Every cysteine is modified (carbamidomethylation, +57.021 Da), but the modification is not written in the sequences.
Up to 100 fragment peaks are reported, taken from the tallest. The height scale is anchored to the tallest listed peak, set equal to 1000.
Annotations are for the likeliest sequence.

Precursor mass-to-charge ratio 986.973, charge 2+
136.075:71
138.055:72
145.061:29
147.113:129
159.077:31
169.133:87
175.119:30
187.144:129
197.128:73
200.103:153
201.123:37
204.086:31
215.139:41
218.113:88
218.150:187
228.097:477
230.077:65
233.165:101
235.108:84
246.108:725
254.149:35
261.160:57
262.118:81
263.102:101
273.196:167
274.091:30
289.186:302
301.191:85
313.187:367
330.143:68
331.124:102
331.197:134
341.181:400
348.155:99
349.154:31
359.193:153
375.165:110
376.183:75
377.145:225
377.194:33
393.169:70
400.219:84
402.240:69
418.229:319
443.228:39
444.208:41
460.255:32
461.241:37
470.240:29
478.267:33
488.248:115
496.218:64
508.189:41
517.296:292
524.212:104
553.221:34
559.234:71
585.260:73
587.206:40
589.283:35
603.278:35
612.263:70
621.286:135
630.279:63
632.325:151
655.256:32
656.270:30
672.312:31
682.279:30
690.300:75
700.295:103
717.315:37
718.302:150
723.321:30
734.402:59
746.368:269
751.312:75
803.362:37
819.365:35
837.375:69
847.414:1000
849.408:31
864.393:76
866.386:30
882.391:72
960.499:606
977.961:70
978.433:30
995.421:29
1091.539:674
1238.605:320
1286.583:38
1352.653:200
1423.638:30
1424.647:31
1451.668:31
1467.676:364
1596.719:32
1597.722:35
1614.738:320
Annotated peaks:
ion	m/z
y1 +K	147.11
y2 +A	218.15
y3 +A	289.19
y4 +E	418.23
y5 +V	517.30
y6 +D	632.33
y7 +N	746.37
y8 +T	847.41
y9 +I	960.50
y10 +M	1091.54
y11 +F	1238.61
y12 +N	1352.65
y13 +D	1467.68
y14 +F	1614.74
b2 +SG	145.06
b3 +T	246.11
b4 +I	359.19
b6 +FD	621.29
b8 +NF	882.39
y2-NH3	201.12
y4-H2O	400.22
y14-NH3	1597.72
b3-H2O	228.10
b4-H2O	341.18
b5-H2O	488.25
b6-H2O	603.28
b7-H2O	717.32
b7-NH3	718.30
b8-H2O	864.39
b9-H2O	995.42
a3	218.11
a4	331.20
p-H2O^2	977.96
internal GT	159.08
internal TI-CO	187.14
internal TI-H2O	197.13
internal TI	215.14
internal DN	230.08
internal IF-CO	233.17
internal FD-CO	235.11
internal IF	261.16
internal NF	262.12
internal FD	263.10
internal TND	331.12
internal FDN	377.15
internal ITND	444.21
internal DNFM	508.19
internal FDNF	524.21
Best match: SGTIFDNFMITNDVEAAK (0.99)
Chemical formula: C86H133N21O30S
Calculated mass: 1971.9248 Da
Share of listed intensity explained: 75%
Bond coverage: 16 of 17
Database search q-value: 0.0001
Residues the ladder does not order: S1-G2

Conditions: The study's record names Aedes aegypti and Dengue virus. The study looks for Aedes aegypti salivary gland proteins that bind dengue virus particles. Sucrose-purified DENV2 virions were incubated with or without salivary gland extract, re-purified on a sucrose gradient and analysed by LC-MS/MS in three biological replicates. Candidate binders were then tested by RNAi in cells and mosquitoes. The sample was digested using trypsin.